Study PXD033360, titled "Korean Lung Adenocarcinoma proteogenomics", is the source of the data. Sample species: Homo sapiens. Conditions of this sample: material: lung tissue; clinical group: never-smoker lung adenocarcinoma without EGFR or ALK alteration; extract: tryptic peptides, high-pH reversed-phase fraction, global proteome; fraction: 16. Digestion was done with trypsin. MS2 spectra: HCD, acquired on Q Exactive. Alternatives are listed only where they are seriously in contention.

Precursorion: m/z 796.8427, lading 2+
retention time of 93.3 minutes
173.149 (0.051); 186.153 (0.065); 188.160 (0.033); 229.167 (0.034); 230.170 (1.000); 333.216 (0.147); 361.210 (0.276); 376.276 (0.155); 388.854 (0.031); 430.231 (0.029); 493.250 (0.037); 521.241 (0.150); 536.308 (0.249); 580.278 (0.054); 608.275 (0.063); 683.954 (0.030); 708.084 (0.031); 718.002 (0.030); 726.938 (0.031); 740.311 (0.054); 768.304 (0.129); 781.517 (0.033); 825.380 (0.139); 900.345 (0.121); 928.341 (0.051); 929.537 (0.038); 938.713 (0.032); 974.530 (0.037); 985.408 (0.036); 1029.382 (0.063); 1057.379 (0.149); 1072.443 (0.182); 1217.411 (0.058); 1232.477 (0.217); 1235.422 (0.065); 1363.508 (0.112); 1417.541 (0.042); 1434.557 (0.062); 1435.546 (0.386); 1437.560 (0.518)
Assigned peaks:
| m/z | ion |
|---|---|
| 230.170 | whole tag |
| 361.210 | b1+ |
| 536.308 | y2+ |
| 1232.477 | y7+ |
| 1072.443 | y6+ |
| 376.276 | y1+ |
| 521.241 | b2+ |
| 1057.379 | b6+ |
| 333.216 | a1+ |
| 825.380 | y4+ |
| 768.304 | b4+ |
| 900.345 | a5+ |
| 1029.382 | a6+ |
| 608.275 | b3+ |
| 1217.411 | b7+ |
| 580.278 | a3+ |
| 740.311 | a4+ |
| 928.341 | b5+ |
| 493.250 | a2+ |
| 985.408 | y5+ |
Peptide candidates:
  (tmt)-MC(cam)SC(cam)C(cam)EC(cam)K(tmt) (confident)
Modifications: a TMT 6/10/11-plex tag on the N-terminus, carbamidomethylation on C2, carbamidomethylation on C4, carbamidomethylation on C5, carbamidomethylation on C7 and a TMT 6/10/11-plex tag on K8
Molecular formula: C55[13C]8H107N15[15N]2O20S5
Precursor error: +1.1 ppm
Explained intensity: 66%
Cleavages seen: 7 of 7
Taxon: Homo sapiens
Neutral mass: 1591.671 Da